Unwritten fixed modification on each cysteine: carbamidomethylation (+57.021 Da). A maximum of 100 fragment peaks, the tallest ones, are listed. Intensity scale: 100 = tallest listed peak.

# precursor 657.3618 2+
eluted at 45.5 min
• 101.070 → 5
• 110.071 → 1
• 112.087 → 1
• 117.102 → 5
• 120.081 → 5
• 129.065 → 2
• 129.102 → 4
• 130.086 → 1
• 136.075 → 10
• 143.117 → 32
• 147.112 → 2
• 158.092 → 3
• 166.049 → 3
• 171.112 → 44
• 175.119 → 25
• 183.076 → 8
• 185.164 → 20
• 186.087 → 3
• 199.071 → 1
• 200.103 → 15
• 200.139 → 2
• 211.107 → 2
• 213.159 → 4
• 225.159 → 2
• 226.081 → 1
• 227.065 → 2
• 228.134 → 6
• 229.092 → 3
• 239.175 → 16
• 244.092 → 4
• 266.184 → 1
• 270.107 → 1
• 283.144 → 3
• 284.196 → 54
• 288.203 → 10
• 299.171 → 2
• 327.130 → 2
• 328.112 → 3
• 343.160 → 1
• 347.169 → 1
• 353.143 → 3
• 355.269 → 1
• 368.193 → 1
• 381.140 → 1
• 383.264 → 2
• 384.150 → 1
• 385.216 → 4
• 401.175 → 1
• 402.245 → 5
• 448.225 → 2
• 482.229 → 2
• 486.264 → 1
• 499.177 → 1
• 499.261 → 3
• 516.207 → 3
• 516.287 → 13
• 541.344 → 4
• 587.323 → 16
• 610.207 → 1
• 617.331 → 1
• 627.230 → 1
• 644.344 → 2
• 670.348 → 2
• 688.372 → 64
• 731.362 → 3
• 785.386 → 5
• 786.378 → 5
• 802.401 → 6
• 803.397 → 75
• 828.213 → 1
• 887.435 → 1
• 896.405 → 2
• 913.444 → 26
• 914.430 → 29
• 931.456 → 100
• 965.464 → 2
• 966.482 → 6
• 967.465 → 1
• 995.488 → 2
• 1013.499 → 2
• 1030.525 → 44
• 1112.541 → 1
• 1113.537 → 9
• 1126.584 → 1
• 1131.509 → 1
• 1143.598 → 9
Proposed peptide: GLLVQDTANNIR
How sure: 99%
Lower-ranked matches: nothing close
Molecular formula: C55H96N18O19
Monoisotopic mass: 1312.7099 Da
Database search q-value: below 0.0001
Observed mass: 1312.709 Da
Annotated peaks:
Imm-Q	101.07
Imm-R-NH3	112.09
a2	143.12
y1-NH3	158.09
b2	171.11
y1	175.12
internal-LV-CO	185.16
internal-AN	186.09
internal-VQ-CO	200.14
internal-LV	213.16
internal-VQ	228.13
internal-NN	229.09
internal-QD	244.09
b3-H2O	266.18
b3	284.20
y2	288.20
internal-VQD	343.16
a4	355.27
b4	383.26
y3-NH3	385.22
internal-TANN	401.18
y3	402.25
y4-NH3	499.26
y4	516.29
y5	587.32
y6	688.37
y7-H2O	785.39
y7-NH3	786.38
y7	803.40
y8-H2O	913.44
y8-NH3	914.43
y8	931.46
y9-NH3	1013.50
y9	1030.53
y10-NH3	1126.58
y10	1143.60

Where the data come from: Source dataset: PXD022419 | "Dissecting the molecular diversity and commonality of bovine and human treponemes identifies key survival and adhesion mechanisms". The sample: material: cell pellet. Proteins were digested with trypsin. The data come from Q Exactive.